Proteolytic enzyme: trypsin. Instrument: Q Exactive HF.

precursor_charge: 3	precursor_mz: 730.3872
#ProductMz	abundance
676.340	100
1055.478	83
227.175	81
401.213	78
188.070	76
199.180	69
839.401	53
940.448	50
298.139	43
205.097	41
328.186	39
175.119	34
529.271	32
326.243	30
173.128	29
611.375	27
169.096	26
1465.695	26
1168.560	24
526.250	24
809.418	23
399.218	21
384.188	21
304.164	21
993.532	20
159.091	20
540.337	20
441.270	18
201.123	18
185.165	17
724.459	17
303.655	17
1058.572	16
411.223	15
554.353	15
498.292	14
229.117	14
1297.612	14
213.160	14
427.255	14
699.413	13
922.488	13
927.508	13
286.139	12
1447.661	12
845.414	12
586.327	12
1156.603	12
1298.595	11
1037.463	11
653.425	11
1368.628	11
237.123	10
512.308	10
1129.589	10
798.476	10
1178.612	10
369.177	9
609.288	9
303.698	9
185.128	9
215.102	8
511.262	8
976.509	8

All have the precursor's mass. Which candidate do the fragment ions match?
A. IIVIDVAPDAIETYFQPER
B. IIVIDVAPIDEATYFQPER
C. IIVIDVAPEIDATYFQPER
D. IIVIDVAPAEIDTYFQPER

Candidate D.

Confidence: very high, 99%
Fragment ions: 175.119 (y1) | 304.164 (y2) | 401.213 (y3) | 529.271 (y4) | 676.340 (y5) | 839.401 (y6) | 940.448 (y7) | 1055.478 (y8) | 1168.560 (y9) | 1297.612 (y10) | 1368.628 (y11) | 1465.695 (y12) | 227.175 (b2) | 326.243 (b3) | 554.353 (b5) | 653.425 (b6) | 724.459 (b7) | 384.188 (y3-NH3) | 511.262 (y4-H2O) | 1037.463 (y8-H2O) | 199.180 (a2) | 169.096 (int. AP) | 185.165 (int. IV-CO) | 201.123 (int. ID-CO) | 213.160 (int. IV) | 215.102 (int. DV) | 229.117 (int. ID) | 286.139 (int. DVA) | 298.139 (int. PAE) | 328.186 (int. VID) | 369.177 (int. APAE) | 411.223 (int. PAEI) | 427.255 (int. VIDV) | 441.270 (int. IVID) | 526.250 (int. PAEID)